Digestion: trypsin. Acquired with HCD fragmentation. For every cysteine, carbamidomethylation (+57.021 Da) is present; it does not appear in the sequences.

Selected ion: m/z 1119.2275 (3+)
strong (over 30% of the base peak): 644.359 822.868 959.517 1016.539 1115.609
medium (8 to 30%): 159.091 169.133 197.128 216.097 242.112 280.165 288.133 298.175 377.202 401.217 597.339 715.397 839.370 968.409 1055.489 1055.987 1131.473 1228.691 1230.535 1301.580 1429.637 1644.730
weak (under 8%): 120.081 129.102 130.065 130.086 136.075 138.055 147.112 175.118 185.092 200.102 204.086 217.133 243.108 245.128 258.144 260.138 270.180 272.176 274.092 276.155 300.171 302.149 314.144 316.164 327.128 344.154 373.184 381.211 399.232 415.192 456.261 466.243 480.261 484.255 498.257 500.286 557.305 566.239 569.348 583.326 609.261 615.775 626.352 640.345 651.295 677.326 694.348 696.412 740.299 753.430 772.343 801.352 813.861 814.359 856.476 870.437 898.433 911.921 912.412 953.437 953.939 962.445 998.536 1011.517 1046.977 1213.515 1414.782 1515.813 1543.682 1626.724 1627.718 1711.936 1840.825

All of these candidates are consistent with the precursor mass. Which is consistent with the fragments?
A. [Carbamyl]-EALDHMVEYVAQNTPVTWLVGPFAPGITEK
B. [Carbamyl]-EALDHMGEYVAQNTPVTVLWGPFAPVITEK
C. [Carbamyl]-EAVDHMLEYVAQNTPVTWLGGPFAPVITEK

Candidate A.

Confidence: 99%
Ion assignments: immonium F at 120.081, y1-H2O at 129.102, y1-NH3 at 130.086, immonium Y at 136.075, y1 at 147.112, immonium W at 159.091, internal PV-CO at 169.133, internal PV at 197.128, internal AQ at 200.102, a2 at 216.097, internal PF-CO at 217.133, internal QN at 243.108, internal PF at 245.128, y2-H2O at 258.144, internal TW-CO at 260.138, internal LVG at 270.180, internal WL-CO at 272.176, y2 at 276.155, internal TPV-H2O at 280.165, internal TW at 288.133, internal TPV at 298.175, internal WL at 300.171, internal GPF at 302.149, internal AQN at 314.144, internal PFA at 316.164, internal QNT at 344.154, internal GPFA at 373.184, y3 at 377.202, internal TWL at 401.217, internal AQNT at 415.192, internal WLVG at 456.261, y9²⁺ at 480.261, internal PVTW at 484.255, internal PGITE at 498.257, internal VTWL at 500.286, b9²⁺ at 566.239, internal PFAPGI at 583.326, internal PVTWL at 597.339, b5 at 609.261, b10²⁺ at 615.775, y6-H2O at 626.352, y6 at 644.359, b11²⁺ at 651.295, y7 at 715.397, b6 at 740.299, b13²⁺ at 772.343, b14-H2O²⁺ at 813.861, b14-NH3²⁺ at 814.359, b14²⁺ at 822.868, b7 at 839.370, y16²⁺ at 856.476, b16-H2O²⁺ at 911.921, b16-NH3²⁺ at 912.412, y9 at 959.517, b17-H2O²⁺ at 962.445, b8 at 968.409, y10-H2O at 998.536, y10 at 1016.539, b18-H2O²⁺ at 1055.489, b18-NH3²⁺ at 1055.987, y11 at 1115.609, b9 at 1131.473, y12 at 1228.691, b10 at 1230.535, b11 at 1301.580, b12 at 1429.637, y14 at 1515.813, b13 at 1543.682, b14-H2O at 1626.724, b14-H2O iso1 at 1627.718, b14 at 1644.730, y16 at 1711.936